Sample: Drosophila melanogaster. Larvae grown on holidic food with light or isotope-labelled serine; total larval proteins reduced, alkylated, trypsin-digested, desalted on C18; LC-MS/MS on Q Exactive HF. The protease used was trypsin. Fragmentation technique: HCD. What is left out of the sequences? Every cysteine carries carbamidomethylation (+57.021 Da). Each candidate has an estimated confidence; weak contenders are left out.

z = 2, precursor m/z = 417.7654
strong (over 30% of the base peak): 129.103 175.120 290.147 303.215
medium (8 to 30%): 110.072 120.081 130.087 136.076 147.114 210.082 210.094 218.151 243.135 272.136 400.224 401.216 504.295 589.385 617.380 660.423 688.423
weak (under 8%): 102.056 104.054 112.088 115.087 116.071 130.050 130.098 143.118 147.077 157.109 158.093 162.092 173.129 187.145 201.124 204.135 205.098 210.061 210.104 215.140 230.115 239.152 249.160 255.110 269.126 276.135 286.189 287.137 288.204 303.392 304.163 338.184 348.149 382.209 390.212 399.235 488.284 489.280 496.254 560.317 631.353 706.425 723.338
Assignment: VRTFLAK
Reliability: fair
Marked peaks: 147.114: y1, 218.151: y2, 504.295: b4, 617.380: b5, 688.423: b6, 129.103: y1-H2O, 130.087: y1-NH3, 201.124: y2-NH3, 239.152: b2-NH3, 589.385: a5, 660.423: a6, 112.088: immonium R-NH3, 120.081: immonium F